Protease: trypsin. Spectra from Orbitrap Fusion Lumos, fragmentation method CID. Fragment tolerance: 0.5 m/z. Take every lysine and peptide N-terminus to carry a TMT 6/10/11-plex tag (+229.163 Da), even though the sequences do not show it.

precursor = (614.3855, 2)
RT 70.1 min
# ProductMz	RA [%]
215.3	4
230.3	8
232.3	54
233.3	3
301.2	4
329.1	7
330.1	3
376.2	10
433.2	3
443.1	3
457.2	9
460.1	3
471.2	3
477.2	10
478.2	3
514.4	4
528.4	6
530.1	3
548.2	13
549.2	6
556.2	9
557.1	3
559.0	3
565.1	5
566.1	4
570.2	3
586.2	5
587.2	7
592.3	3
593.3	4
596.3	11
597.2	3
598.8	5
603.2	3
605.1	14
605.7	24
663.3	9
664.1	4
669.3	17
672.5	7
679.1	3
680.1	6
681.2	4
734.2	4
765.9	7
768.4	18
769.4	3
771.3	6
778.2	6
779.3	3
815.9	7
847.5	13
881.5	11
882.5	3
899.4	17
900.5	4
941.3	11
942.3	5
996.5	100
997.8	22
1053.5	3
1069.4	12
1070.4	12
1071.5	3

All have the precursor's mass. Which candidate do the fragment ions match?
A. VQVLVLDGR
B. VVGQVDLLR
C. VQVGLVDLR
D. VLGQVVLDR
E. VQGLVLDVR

A, peptide VQVLVLDGR. Matched fragment ions of the b and y series: 15 for A, 3 for B, 7 for C, 4 for D and 7 for E.

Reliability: confident
Peak labels: y2 232.3, a1 301.2, b1 329.1, y4-NH3 443.1, b2 457.2, y4 460.1, a3 528.4, b3 556.2, b3 M+1 557.1, precursor-H2O++ 605.1, b4 669.3, b5 768.4, b5 M+1 769.4, y7 771.3, b6 881.5, b6 M+1 882.5, y8 899.4, y8 M+1 900.5, b7 996.5, b8 1053.5